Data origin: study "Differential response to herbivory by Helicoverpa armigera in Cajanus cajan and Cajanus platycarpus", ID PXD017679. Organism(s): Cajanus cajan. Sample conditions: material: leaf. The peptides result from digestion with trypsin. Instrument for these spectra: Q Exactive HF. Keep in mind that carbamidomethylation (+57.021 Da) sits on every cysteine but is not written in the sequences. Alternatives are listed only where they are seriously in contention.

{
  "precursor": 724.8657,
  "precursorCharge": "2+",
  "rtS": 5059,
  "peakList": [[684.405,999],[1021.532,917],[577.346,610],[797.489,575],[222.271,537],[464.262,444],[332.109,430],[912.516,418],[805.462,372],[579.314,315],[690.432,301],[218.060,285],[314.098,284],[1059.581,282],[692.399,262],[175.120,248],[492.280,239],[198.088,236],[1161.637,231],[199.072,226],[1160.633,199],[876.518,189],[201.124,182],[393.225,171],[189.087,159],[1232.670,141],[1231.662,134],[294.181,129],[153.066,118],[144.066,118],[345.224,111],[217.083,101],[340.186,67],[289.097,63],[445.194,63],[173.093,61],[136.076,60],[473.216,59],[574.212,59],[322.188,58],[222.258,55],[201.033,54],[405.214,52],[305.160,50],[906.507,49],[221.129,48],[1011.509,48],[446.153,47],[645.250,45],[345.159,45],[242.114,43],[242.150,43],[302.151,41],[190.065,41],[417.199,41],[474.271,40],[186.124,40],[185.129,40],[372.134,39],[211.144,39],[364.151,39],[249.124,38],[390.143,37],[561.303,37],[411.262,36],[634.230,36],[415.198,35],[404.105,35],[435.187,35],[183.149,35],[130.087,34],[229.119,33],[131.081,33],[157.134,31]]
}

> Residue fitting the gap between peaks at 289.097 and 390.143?
The match is threonine (T): gap 101.046, residue mass 101.048.

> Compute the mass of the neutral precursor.
First m/z − 1.00728, then × 2: 1447.717 Da.

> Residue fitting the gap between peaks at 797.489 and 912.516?
Difference 115.027, in line with aspartate (D) (residue mass 115.027).

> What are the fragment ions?
y1 (175.120); y3 (345.224); y4 (474.271); y6 (684.405); y7 (797.489); y8 (912.516); y9 (1059.581); y10 (1160.633); y11 (1231.662); b2 (218.060); b3 (289.097); b4 (390.143); b4-H2O (372.134); b6-H2O (634.230); a2 (190.065); int(PLE) (340.186); int(TFD) (364.151); int(ATFD) (435.187); y10 M+1 (1161.637); y11 M+1 (1232.670)

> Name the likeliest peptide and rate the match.
GCATFDIPLEVAR, 0.99